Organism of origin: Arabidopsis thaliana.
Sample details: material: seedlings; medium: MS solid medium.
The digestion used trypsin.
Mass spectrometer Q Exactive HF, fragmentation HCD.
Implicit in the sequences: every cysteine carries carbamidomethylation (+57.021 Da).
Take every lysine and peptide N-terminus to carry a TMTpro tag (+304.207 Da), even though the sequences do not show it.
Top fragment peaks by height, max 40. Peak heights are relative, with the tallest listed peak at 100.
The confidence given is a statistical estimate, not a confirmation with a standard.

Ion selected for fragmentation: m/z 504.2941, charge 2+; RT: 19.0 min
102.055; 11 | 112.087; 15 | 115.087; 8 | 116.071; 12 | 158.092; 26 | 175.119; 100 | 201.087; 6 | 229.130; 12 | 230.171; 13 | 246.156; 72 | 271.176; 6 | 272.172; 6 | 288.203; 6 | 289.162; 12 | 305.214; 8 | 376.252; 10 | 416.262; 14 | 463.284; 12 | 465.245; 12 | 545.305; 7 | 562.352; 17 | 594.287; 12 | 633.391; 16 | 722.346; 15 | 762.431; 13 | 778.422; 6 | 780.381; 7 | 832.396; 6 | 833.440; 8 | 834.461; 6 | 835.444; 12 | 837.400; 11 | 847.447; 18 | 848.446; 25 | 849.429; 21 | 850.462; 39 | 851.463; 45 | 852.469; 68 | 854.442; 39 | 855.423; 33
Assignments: y(1) +R = 175.12, y(2) +A = 246.16, y(5) +VAE = 545.31, b(1) +A = 376.25, b(2) +S = 463.28, b(3) +V = 562.35, b(4) +A = 633.39, b(5) +E = 762.43, y(1)-17 = 158.09, y(2)-17 = 229.13, E immonium = 102.06, R-17 immonium = 112.09, whole tag = 305.21
Hits:
  ASVAEAR, confident
Modifications: only the fixed ones
Formula: C36[13C]7H75N11[15N]2O14
Monoisotopic mass: 1006.5732 Da
Share of listed intensity explained: 41%
Cleavages seen: 6 of 6
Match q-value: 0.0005
Neutral mass: 1006.574 Da